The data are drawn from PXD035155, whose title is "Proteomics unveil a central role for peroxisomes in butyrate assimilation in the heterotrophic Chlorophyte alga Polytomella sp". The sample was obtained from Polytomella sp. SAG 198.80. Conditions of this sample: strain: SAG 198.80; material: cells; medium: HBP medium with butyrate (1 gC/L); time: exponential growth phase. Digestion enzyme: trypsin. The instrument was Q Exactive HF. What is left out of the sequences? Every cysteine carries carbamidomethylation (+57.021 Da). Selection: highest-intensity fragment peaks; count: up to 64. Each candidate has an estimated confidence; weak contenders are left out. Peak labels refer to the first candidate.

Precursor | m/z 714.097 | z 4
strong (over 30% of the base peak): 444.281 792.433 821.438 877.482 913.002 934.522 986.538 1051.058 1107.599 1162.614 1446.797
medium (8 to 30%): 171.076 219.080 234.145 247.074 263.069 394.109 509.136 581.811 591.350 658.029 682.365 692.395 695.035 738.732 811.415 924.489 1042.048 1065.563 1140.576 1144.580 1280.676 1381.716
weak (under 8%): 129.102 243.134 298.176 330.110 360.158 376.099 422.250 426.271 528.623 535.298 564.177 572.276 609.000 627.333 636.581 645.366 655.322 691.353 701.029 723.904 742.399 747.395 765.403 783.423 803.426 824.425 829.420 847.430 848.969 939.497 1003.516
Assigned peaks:
234.15 → y2
444.28 → y4
591.35 → y5
692.40 → y6
821.44 → y7
934.52 → y8
1065.56 → y9
1162.61 → y10
581.81 → y10++
1446.80 → y13
723.90 → y13++
792.43 → y14++
528.62 → y14+++
848.97 → y15++
877.48 → y16++
913.00 → y17++
609.00 → y17+++
986.54 → y18++
658.03 → y18+++
1051.06 → y19++
1107.60 → y20++
738.73 → y20+++
247.07 → b2
394.11 → b3
509.14 → b4
129.10 → y1-H2O
426.27 → y4-H2O
803.43 → y7-H2O
783.42 → y14-H2O++
1042.05 → y19-H2O++
330.11 → b3-CH4SO
376.10 → b3-H2O
219.08 → a2
243.13 → int. LE
263.07 → int. M(+15.99)D
298.18 → int. PLS
360.16 → int. DML
422.25 → int. HGVK
572.28 → int. PMIET
Candidate sequences:
#1 DMM(+15.99)DMLEFAGLHGVKPMIETFPLSK [90%]
#2 DM(+15.99)MDMLEFAGLHGVKPMIETFPLSK [10%]
Mods: oxidation on M3
Explained intensity: 82%
Backbone bonds with an ion: 19 of 24
Precursor neutral mass: 2852.359 Da
Order not fixed by the main ion series: D1-M2, G13-K15, P22-L23, S24-K25